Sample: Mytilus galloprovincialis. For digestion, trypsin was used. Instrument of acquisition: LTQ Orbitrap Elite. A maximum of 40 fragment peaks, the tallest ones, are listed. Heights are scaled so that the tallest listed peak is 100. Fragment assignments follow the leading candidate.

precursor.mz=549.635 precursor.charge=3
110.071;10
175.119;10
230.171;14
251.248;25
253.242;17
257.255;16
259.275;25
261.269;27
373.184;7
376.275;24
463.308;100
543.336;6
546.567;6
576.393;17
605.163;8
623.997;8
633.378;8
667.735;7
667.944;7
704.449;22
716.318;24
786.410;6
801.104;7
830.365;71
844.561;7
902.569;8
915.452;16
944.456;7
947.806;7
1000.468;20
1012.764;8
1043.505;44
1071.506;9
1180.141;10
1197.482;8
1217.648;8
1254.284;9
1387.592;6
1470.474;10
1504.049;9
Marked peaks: 376.275 y1 +K(+229.16), 463.308 y2 +S, 576.393 y3 +I, 704.449 y5 +GA, 373.184 b3 +TDR, 716.318 b6 +IDD, 830.365 b7 +N, 1000.468 b9 +LG, 1071.506 b10 +A, 1043.505 a10, 230.171 whole tag
Best match: TDRIDDNLGAISK(+229.16)
Assignment confidence: 99%
Modifications: a TMT 6/10/11-plex tag on K13; Monoisotopic mass: 1645.8838 Da; Intensity explained: 53%; Backbone bonds with an ion: 8 of 12; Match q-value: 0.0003; From protein: adenylate kinase (MGAL_10B065799, A0A8B6BEU5); Location: 318-330; Taxon: Mytilus galloprovincialis; Observed mass: 1645.883 Da; Order taken from the database: T1-R3, I4-D6